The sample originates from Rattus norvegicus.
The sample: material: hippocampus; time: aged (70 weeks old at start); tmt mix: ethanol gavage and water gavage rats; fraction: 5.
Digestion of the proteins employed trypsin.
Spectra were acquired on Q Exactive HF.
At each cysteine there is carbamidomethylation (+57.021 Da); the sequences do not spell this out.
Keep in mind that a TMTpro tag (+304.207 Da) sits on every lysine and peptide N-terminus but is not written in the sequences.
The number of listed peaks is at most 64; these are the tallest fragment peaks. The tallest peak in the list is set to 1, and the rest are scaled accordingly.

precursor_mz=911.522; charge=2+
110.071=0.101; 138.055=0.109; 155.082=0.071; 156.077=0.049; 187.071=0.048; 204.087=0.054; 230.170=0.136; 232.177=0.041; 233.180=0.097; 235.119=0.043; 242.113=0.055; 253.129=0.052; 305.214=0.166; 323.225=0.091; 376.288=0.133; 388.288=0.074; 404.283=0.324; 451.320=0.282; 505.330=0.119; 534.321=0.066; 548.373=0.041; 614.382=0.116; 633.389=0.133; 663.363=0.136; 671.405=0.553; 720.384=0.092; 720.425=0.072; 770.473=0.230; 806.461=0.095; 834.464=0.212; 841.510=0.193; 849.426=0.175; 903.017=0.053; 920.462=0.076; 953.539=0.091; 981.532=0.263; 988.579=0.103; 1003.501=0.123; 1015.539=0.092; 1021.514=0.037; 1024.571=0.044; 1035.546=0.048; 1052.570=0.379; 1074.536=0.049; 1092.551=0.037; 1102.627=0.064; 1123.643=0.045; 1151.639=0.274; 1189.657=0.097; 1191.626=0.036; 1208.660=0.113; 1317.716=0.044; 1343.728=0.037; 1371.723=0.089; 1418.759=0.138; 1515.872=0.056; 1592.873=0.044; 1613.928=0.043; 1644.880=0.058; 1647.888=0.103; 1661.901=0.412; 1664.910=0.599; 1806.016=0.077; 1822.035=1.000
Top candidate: VTQSNFAVGYK (0.99)
Theoretical neutral mass: 1821.0282 Da
Intensity explained: 61%
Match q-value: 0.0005
Source protein: Non-selective voltage-gated ion channel VDAC1 (Vdac1, Q9Z2L0)
Position in protein: 164-174
Observed mass: 1821.029 Da
Order not shown by the fragments: none
Peak assignments:
parent 1822.04
y3 671.41
b7 1052.57
b1 404.28
y1 451.32
b8 1151.64
b6 981.53
y4 770.47
b5 834.46
y5 841.51
cleaved tag 305.21
y10 1418.76
a1 376.29
b3 633.39
b2 505.33
y2 614.38
b9 1208.66
y6 988.58
y8 1189.66
a6 953.54
b10 1371.72
b4 720.43
y7 1102.63
b7-NH3 1035.55
a8 1123.64
a7 1024.57
y9 1317.72
a10 1343.73
b9-NH3 1191.63